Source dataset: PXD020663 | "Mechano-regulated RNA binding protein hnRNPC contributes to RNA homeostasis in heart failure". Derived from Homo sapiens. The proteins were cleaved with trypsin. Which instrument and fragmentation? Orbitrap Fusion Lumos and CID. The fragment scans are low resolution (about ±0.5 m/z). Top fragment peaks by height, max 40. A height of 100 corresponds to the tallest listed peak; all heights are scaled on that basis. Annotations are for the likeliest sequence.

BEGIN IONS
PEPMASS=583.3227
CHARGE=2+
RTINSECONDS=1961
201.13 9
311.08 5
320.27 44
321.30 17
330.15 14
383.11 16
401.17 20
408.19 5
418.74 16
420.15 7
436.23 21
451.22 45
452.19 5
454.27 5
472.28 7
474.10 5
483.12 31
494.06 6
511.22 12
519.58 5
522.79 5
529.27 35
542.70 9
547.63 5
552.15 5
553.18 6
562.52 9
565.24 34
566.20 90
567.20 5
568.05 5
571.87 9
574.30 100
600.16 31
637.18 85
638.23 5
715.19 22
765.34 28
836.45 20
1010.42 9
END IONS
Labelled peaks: 451.22 y1 +K(+304.21) | 566.20 y2 +D | 637.18 y3 +A | 765.34 y4 +Q | 836.45 y5 +A | 418.74 y5^2 | 483.12 y6^2 +E | 201.13 b2 +SL | 330.15 b3 +E | 401.17 b4 +A | 529.27 b5 +Q | 600.16 b6 +A | 715.19 b7 +D | 511.22 b5-H2O | 383.11 b4-H2O or y4^2 | 574.30 precursor-H2O^2 | 452.19 y1 iso1 | 567.20 y2 iso1 | 638.23 y3 iso1
Peptide call: SLEAQADK(+304.21) 0.99
Chemical formula: C43[13C]7H85N11[15N]2O18 | Calculated monoisotopic mass: 1164.6311 Da | Precursor mass error: -0.2 ppm | Bonds covered: 6 of 7 | Neutral mass: 1164.631 Da | Stretches of unproven order: S1-L2